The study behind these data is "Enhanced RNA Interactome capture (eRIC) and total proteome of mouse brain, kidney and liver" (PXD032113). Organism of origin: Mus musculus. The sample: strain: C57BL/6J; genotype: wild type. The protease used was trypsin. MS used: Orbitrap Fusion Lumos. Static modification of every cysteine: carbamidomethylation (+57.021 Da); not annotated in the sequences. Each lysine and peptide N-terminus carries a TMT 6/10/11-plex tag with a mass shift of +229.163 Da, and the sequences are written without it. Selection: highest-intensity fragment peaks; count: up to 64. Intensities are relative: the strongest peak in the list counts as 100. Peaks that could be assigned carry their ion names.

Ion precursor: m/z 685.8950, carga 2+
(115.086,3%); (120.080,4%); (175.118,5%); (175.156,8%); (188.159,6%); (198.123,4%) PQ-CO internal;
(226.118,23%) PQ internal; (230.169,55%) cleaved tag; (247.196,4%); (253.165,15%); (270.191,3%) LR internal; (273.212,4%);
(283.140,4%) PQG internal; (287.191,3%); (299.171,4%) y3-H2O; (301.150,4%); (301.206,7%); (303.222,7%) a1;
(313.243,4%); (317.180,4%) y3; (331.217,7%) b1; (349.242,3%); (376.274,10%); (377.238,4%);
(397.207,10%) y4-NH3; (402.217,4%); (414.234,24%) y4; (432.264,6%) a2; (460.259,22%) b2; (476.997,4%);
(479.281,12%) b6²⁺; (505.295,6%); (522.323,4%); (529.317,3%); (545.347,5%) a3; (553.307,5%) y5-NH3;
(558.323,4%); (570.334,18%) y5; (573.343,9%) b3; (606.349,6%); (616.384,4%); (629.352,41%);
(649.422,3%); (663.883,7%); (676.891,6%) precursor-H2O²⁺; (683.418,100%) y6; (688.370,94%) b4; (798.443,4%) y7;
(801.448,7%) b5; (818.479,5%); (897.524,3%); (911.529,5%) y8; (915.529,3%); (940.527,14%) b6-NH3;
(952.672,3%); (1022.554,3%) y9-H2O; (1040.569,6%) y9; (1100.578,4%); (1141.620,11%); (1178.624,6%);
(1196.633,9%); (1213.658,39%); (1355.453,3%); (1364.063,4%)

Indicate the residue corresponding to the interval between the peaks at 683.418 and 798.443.
The distance between the peaks is 115.025, which fits the residue mass of aspartate (D), 115.027.

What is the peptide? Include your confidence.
{"TELDLRPQGL": "99%"}